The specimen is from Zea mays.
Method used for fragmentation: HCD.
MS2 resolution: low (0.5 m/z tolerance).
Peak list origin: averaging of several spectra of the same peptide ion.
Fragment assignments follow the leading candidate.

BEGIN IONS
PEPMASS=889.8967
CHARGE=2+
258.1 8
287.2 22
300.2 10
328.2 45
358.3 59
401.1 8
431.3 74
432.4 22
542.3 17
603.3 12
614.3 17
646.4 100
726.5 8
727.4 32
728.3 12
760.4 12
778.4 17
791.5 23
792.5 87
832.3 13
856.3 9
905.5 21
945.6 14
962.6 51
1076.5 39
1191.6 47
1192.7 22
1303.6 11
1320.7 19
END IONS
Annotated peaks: 431.3 y4 | 646.4 y6 +SQ | 905.5 y8 +QM | 962.6 y9 +G | 1076.5 y10 +N | 1191.6 y11 +D | 1320.7 y12 +E | 358.3 b3 +LED | 542.3 y5-NH3 | 760.4 y7-NH3 | 945.6 y9-NH3 | 1303.6 y12-NH3 | 856.3 b8-H2O | 432.4 y4 13C | 1192.7 y11 13C
Top candidate: LEDTEDNGQMSQAVNK
Confidence: 99%
Close rivals: none close
Mods: none
Elemental formula: C70H115N21O31S
Monoisotopic mass: 1777.7789 Da
Bonds covered: 8 of 15